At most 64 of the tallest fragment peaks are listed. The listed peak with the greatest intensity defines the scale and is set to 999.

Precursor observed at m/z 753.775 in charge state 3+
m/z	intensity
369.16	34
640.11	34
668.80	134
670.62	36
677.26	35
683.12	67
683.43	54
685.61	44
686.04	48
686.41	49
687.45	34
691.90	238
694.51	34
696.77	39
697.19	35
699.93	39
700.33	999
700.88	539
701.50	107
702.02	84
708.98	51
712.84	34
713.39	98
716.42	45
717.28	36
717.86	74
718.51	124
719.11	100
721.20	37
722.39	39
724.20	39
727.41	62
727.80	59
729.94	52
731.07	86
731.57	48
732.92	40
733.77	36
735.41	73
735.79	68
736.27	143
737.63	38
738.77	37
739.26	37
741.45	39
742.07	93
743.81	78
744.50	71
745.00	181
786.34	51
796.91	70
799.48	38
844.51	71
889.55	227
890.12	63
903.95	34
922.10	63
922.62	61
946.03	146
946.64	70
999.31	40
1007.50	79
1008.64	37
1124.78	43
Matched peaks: 844.51 [y8] | 1007.50 [y9] | 796.91 [y15^2+] | 889.55 [y17^2+] | 946.03 [y18^2+] | 668.80 [y19^3+] | 369.16 [b4] | 713.39 [y7-18] | 700.33 [b14-17^2+] | 731.07 [y13-18^2+ or y7] | 1008.64 [y9 isotope]
Match: VGVIIGKGGETIKYLQLQSGAK
How sure: 90%
Monoisotopic mass: 2258.2998 Da
Matched intensity: 35%
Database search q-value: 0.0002
Precursor neutral mass: 2258.303 Da
Residues whose order the peaks leave open: V1-V3, G6-K7, G8-K13, L15-K22

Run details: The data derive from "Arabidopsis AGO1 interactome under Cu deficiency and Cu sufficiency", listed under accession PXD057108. The biological material was derived from Arabidopsis thaliana. The sample: strain: Col-0; material: seedlings; time: 12 days growth; extract: Strep-Tactin affinity purification of TST-AGO1 complexes. The peptides result from digestion with trypsin. Instrument and fragmentation method: Orbitrap Fusion, CID. Expect fragment mass errors of up to 0.5 m/z.